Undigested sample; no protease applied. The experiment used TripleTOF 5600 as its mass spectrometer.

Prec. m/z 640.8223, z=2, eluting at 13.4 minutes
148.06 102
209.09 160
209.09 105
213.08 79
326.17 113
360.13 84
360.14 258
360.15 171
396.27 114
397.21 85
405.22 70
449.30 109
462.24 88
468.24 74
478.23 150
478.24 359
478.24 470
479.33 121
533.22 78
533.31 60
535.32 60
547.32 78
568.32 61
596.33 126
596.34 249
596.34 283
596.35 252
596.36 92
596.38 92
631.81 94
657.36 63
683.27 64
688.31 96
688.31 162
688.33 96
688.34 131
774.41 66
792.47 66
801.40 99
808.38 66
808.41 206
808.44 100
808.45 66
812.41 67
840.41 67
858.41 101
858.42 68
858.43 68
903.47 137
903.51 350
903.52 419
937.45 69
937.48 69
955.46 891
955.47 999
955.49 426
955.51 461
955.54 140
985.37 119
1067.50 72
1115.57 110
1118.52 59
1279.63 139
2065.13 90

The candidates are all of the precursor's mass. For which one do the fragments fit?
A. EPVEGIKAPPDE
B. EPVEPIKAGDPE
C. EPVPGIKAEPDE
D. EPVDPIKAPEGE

C, EPVPGIKAEPDE.

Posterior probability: 0.99
Interpreted peaks:
955.47 y9
478.24 y9++
903.51 b9-H2O
596.34 internal PGIKAE
360.14 y3
688.31 y6
396.27 internal PGIK
1115.57 b11-H2O
209.09 b2-H2O
148.06 y1
801.40 y7
631.81 precursor-H2O++
462.24 b5-H2O
937.45 y9-H2O
858.42 y8
840.41 y8-H2O
792.47 b8